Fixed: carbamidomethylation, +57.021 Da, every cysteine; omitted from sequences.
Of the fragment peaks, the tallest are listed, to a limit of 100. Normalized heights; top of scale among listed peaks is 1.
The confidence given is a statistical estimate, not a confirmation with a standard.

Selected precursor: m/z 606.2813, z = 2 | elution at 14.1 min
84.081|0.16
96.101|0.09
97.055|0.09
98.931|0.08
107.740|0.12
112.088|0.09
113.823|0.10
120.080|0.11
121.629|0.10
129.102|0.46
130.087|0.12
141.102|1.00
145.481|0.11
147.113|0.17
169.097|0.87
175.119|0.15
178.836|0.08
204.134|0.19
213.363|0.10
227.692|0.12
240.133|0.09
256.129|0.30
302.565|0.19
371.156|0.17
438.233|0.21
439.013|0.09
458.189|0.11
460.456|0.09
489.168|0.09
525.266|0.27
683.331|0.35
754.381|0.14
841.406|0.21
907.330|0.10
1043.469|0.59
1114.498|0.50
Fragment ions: 147.113 [y1 +K], 204.134 [y2 +G], 438.233 [y4 +SF], 525.266 [y5 +S], 683.331 [y7 +SA], 754.381 [y8 +A], 841.406 [y9 +S], 1043.469 [y11 +SD], 1114.498 [y12 +A], 169.097 [b2 +PA], 256.129 [b3 +S], 371.156 [b4 +D], 458.189 [b5 +S], 129.102 [y1-H2O], 130.087 [y1-NH3], 141.102 [a2], 84.081 [immonium K-NH3], 120.080 [immonium F]
First choice: PASDSASASSFGK (confident, 99%)
PTMs: none
Elemental formula: C50H78N14O21
Calculated mass: 1210.5466 Da
Mass error: +1.2 ppm
Intensity explained: 76%
Backbone bonds with an ion: 10 of 12
Protein match: UTP--glucose-1-phosphate uridylyltransferase (ASPBRDRAFT_59659, A0A1L9U4G0)
Organism: Aspergillus brasiliensis
Measured neutral mass: 1210.548 Da

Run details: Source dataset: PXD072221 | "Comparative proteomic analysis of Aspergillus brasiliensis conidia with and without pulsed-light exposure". Material from Aspergillus brasiliensis CBS 101740 was analysed. Conditions of this sample: strain: CBS 101740; material: conidia; treatment: pulsed light; dose: 1.24 J/cm2. Enzyme used for proteolysis: trypsin. Measured on Q Exactive HF.